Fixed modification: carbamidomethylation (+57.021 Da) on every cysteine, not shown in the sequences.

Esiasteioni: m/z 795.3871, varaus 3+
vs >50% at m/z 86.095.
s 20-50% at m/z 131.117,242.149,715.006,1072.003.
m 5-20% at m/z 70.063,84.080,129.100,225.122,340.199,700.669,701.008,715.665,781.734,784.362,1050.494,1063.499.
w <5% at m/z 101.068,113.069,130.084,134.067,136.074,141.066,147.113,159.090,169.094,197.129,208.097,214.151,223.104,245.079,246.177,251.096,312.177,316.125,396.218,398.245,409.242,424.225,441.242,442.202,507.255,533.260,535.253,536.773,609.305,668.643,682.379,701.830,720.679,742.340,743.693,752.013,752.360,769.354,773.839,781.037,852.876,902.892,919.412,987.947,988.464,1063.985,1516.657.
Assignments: 147.113 y1 +K, 246.177 y2 +V, 409.242 y3 +Y, 1516.657 y13, 987.947 y16²⁺ +K[+43.0058]TW, 1072.003 y18²⁺ +PA, 242.149 b2 +IQ, 682.379 b6, 988.464 b17²⁺, 129.100 y1-H2O, 130.084 y1-NH3, 1063.499 y18-NH3²⁺, 225.122 b2-NH3, 214.151 a2, 340.199 int PAK[+43.0058], 441.242 int PAK[+43.0058]T, 70.063 imm(P), 84.080 imm(K-NH3), 86.095 imm(L/I), 136.074 imm(Y), 159.090 imm(W)
Best match: IQPAK[+43.0058]TWDAADYEGEKEYVK
Match confidence: very low, 35%
Not ruled out: nothing close
Precursor neutral mass: 2383.139 Da

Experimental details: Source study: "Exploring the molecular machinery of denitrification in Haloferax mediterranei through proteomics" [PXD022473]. Taxonomy: Haloferax mediterranei ATCC 33500. Recorded for this sample: strain: R-4 (ATCC 33500); material: membrane fraction (detergent micelles); genotype: wild type; treatment: anaerobic with 50 mM nitrate (denitrifying); time: 6 days anaerobic incubation; medium: 20% salt water with 0.5% yeast extract; extract: Triton X-100 solubilised membrane proteins; method: reversed-phase peptide LC, positive ESI QTOF, Auto MS/MS. The proteins were cleaved with trypsin. Peptide fragmentation: CID.